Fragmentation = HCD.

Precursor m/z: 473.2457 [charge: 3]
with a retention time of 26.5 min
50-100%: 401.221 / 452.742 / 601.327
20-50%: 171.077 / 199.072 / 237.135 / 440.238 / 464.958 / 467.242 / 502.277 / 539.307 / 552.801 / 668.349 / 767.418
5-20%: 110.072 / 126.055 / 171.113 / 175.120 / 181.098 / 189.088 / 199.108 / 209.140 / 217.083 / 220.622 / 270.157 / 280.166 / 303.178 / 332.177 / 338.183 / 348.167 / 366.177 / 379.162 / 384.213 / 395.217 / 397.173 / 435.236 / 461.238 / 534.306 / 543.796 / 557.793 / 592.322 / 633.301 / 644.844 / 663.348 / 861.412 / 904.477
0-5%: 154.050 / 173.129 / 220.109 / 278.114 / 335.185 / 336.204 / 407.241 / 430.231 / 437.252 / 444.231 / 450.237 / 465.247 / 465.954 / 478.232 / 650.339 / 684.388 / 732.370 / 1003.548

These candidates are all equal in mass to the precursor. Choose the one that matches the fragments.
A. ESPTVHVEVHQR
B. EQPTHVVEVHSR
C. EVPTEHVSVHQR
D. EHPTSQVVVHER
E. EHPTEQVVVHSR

Candidate A.

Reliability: 0.99
Labelled peaks:
401.221  y_10^3
452.742  y_7^2
601.327  y_10^2
668.349  y_5
552.801  y_9^2
767.418  y_6
467.242  precursor-H2O^3
502.277  y_8^2
440.238  y_3
539.307  y_4
237.135  internal-VH
199.072  b_2-H2O
110.072  immonium H
189.088  a_2
303.178  y_2
904.477  y_7
270.157  y_4^2
220.622  y_3^2
435.236  internal-PTVH
171.113  internal-PT-CO
384.213  y_6^2
209.140  internal-VH-CO
199.108  internal-PT
175.120  y_1
181.098  internal-PT-H2O
338.183  internal-TVH
861.412  b_8-H2O
217.083  b_2
397.173  b_4-H2O
592.322  y_10-H2O^2
348.167  internal-HVE-H2O
543.796  y_9-H2O^2
663.348  internal-PTVHVE
366.177  internal-HVE
633.301  b_6-H2O
534.306  internal-PTVHV
644.844  y_11^2
430.231  y_11^3
732.370  b_7-H2O
465.247  internal-VHVE
1003.548  y_8
444.231  y_7-NH3^2
336.204  internal-VHV
437.252  internal-TVHV
650.339  y_5-H2O